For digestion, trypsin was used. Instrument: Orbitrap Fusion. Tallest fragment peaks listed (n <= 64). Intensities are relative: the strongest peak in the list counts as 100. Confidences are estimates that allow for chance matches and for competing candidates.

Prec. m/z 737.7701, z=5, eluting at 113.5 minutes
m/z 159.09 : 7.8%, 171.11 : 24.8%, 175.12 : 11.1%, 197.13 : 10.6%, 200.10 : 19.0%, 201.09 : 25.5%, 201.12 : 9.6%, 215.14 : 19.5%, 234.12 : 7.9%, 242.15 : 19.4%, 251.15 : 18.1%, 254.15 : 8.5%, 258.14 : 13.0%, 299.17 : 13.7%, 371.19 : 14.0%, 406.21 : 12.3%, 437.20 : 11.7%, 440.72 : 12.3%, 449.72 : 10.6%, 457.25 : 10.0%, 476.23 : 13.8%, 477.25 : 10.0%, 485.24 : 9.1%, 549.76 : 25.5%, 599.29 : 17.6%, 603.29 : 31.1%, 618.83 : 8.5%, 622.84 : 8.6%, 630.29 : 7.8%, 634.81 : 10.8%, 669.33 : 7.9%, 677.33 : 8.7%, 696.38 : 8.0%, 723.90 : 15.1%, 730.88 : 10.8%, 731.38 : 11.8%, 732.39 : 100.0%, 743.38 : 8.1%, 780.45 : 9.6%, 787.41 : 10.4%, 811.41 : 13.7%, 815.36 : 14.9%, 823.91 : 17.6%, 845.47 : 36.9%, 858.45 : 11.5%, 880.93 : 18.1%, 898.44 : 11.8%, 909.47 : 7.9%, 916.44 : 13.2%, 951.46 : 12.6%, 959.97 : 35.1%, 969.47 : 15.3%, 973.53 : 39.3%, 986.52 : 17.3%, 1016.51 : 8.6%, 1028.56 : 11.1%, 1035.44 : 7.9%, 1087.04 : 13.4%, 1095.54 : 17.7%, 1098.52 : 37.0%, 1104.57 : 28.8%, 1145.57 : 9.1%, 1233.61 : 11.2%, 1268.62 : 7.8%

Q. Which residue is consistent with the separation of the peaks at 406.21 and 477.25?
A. Spacing 71.04 -> alanine (A), residue mass 71.04.

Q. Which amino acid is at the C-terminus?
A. It is lysine (K).

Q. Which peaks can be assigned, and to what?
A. y3 +MQK (406.21), y4 +A (477.25), y6 +AE (677.33), y11 2+ (622.84), y13 2+ +SE (730.88), y15 2+ +GE (823.91), y16 2+ +N (880.93), y18 2+ +SA (959.97), y19 2+ +I (1016.51), y21 2+ +GT (1095.54), b7 (696.38), b8 +D (811.41), b9 +S (898.44), b9 2+ (449.72), b10 +A (969.47), b10 2+ (485.24), b11 +E (1098.52), b11 2+ (549.76), b12 2+ +V (599.29), b13 +A (1268.62), b13 2+ (634.81), y2-NH3 (258.14), b9-H2O 2+ (440.72), b10-H2O (951.46), b10-H2O 2+ (476.23), internal-VAQ (299.17), y13 2+ isotope (731.38)

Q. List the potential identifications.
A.
1) AASRPVNDSAEVAQVGTISANGESEIGRQIAEAMQK	high, 99%
Another precursor seems to contribute: GIAEMQLPVVMMR/2 at m/z 737.88, with b2 (171.11), y1 (175.12), b3 (242.15), b4 (371.19), y3 (437.20), b6 (630.29), y6 (732.39), b7 (743.38), y7 (845.47), y8 (973.53), y9 (1104.57), y10 (1233.61)